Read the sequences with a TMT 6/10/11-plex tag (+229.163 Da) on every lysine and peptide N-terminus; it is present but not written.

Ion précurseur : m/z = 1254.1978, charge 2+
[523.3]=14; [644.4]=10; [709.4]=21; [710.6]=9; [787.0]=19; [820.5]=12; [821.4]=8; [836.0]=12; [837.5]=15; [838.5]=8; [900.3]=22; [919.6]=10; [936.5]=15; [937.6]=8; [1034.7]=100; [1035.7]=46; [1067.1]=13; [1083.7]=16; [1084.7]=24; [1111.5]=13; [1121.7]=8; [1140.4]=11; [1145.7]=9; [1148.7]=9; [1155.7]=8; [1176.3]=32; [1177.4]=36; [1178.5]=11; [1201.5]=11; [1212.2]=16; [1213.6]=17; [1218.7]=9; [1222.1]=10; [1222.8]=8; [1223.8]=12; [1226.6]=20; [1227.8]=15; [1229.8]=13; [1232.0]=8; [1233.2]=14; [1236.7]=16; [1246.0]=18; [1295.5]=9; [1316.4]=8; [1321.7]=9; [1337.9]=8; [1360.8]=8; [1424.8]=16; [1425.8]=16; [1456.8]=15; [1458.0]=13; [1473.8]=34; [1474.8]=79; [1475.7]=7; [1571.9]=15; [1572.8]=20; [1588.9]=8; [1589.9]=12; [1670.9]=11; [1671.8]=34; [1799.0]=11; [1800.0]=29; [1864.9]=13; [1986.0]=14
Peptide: GKFQDNFEFVQWFK
Certainty: 99%
Modifications: only the fixed ones
Elemental formula: C113[13C]12H178N23[15N]3O28
Monoisotopic mass: 2506.3618 Da
Mass error: +7.7 ppm
Explained intensity: 39%
Taxon: Homo sapiens
Residues whose order the peaks leave open: G1-K2, F3-Q4, F7-E8, F13-K14
What each peak is:
523.3: y2
644.4: b2
709.4: y3
710.6: y3 isotope
820.5: y4-NH3
836.0: b10^2+
837.5: y4
838.5: y4 isotope
919.6: b4
936.5: y5
937.6: y5 isotope
1034.7: b5
1035.7: b5 isotope
1083.7: y6
1148.7: b6
1424.8: b8
1425.8: b8 isotope
1456.8: y9-NH3
1473.8: y9
1571.9: b9
1588.9: y10
1670.9: b10
1799.0: b11

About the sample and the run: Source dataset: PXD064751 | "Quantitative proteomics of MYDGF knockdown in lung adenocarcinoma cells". The sample analysed here came from Homo sapiens. Proteolysis was carried out with trypsin. Acquisition: CID on Orbitrap Fusion Lumos. Low-resolution MS/MS; allow 0.5 m/z on fragment masses.